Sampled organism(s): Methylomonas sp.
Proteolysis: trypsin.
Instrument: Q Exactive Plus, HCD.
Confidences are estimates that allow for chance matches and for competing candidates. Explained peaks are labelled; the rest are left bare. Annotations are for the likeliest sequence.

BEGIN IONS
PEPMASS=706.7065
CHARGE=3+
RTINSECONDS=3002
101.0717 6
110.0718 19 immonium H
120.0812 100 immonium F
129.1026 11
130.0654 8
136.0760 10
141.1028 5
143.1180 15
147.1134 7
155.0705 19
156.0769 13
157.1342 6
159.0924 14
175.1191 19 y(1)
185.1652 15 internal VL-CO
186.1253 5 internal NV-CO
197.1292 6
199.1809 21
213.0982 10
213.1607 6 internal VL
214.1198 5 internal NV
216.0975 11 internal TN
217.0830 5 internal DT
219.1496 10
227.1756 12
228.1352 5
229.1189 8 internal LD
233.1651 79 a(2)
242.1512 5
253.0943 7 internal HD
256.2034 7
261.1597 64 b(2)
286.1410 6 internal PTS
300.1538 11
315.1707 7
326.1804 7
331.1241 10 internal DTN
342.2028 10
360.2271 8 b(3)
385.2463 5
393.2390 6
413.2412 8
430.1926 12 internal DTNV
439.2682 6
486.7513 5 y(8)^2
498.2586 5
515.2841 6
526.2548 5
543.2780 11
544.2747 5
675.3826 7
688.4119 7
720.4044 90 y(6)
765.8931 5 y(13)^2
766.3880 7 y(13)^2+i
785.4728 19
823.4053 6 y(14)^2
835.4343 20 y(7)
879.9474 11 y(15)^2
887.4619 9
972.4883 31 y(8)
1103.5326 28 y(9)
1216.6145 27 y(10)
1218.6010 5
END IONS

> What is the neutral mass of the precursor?
Multiplying (m/z − 1.00728) by 3 gives a neutral mass of 2117.098 Da.

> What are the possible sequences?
{"LFVLDTNVLMHDPTSIFR": 0.99}

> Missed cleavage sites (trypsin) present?
None.